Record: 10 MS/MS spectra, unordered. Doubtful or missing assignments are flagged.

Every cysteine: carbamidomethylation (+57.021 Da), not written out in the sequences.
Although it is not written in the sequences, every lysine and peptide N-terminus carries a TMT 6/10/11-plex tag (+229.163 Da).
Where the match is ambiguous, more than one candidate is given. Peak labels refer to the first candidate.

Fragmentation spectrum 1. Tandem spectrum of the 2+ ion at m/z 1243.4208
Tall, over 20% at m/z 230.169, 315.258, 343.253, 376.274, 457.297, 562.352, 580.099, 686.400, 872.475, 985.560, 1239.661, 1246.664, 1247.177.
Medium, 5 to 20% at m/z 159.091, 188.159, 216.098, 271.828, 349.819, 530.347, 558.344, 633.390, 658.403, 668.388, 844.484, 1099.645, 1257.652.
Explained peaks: nothing assigned
Suggested sequence: no peptide assigned

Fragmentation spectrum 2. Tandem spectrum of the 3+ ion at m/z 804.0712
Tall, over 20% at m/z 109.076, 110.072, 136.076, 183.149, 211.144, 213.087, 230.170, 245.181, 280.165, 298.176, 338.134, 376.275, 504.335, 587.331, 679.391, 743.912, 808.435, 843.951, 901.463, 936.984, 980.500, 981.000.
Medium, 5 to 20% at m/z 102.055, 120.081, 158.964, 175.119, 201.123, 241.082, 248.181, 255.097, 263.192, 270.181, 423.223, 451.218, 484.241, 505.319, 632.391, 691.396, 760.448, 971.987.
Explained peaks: nothing assigned
Suggested sequence: none found

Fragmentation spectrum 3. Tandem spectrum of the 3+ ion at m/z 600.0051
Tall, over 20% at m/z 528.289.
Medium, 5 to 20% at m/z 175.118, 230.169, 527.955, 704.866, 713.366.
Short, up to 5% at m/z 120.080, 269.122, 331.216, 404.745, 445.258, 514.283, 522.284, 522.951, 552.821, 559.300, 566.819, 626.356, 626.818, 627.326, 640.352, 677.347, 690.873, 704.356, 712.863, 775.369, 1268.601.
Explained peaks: nothing assigned
Suggested sequence: no reliable match

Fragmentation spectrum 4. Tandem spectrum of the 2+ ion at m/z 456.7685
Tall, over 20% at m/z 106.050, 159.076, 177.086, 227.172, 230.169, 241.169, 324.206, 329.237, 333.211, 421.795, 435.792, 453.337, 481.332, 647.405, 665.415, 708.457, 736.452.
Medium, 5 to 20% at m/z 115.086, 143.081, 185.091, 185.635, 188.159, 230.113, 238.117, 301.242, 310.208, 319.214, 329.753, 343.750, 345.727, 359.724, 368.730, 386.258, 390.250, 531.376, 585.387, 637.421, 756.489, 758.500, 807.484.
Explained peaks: nothing assigned
Suggested sequence: unassigned

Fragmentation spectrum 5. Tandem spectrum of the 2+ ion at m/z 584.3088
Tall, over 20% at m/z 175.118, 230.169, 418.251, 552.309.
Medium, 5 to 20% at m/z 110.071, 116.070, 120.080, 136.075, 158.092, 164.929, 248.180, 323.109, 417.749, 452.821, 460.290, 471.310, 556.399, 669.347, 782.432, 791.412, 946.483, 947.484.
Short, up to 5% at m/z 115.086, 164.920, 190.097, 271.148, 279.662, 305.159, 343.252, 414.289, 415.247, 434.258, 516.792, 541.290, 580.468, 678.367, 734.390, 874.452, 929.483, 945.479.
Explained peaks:
| m/z | ion |
|---|---|
| 120.080 | imm(F) |
| 158.092 | y1-NH3 |
| 175.118 | y1 |
| 230.169 | cleaved tag |
| 305.159 | y2-NH3 |
| 418.251 | y3-NH3 |
| 541.290 | b4-CH4SO |
| 552.309 | precursor-CH4SO++ |
| 669.347 | b5-CH4SO |
| 734.390 | y6 |
| 782.432 | b6-CH4SO |
| 791.412 | y7 |
Suggested sequence: M[+15.9949]GGNQLFR
Assignment confidence: 0.70
Other possibilities: none in contention

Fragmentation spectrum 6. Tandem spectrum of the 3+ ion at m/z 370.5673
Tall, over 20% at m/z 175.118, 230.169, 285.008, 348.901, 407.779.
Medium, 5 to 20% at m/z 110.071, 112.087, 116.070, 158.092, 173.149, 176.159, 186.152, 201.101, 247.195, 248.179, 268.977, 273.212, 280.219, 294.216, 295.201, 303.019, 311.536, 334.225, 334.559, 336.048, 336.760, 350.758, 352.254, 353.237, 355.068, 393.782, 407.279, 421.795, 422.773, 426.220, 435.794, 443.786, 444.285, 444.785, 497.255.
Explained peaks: nothing assigned
Suggested sequence: unassigned

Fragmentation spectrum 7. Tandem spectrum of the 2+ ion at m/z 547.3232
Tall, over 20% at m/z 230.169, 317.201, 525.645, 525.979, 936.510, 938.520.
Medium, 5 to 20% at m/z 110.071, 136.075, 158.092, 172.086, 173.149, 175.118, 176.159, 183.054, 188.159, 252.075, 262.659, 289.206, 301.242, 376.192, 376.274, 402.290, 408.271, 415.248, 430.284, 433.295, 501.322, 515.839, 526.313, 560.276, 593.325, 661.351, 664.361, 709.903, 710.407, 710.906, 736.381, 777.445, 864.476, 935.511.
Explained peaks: nothing assigned
Suggested sequence: no peptide assigned

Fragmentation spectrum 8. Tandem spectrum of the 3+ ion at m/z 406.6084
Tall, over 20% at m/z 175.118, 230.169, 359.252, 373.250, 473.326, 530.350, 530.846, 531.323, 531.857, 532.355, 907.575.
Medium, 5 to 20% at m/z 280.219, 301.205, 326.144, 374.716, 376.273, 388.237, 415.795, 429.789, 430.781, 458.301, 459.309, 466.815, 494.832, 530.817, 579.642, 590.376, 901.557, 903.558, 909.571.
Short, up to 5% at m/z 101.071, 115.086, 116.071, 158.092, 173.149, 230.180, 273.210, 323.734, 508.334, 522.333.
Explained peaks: nothing assigned
Suggested sequence: no peptide assigned

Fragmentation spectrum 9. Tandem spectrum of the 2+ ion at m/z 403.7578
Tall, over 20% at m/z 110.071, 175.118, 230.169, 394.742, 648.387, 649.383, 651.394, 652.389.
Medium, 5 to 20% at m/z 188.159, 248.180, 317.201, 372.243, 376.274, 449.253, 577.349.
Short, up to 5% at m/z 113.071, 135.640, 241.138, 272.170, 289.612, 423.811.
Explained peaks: nothing assigned
Suggested sequence: not identified

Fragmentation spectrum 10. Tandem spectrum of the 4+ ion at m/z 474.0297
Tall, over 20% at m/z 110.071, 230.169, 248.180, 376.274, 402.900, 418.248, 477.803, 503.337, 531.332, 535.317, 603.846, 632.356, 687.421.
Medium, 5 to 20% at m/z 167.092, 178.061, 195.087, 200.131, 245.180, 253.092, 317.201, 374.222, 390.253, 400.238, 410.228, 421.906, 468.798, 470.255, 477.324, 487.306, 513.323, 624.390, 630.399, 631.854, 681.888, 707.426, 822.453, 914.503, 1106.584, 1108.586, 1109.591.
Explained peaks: nothing assigned
Suggested sequence: no confident match

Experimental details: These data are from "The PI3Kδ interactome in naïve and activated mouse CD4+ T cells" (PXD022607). The specimen is from Mus musculus. Affinity purification of biotin-tagged PI3K p110δ from primary mouse CD4+ T cells, compared with control purifications from BirA-only mice, identifies the p110δ interactome. Purifications from unstimulated and TCR-stimulated cells were compared, and the interactome of naïve CD4+ T cells was compared with that of IL-2-expanded T cell blasts. Three independent experiments were TMT10plex-labelled and pooled. Experimental condition: material: CD4+ T cell blasts; extract: streptavidin affinity purification; mixed: p110δ-AviTag vs control pull-down, unstimulated vs TCR-stimulated. The digestion used trypsin. Spectra were recorded on Q Exactive Plus using HCD fragmentation.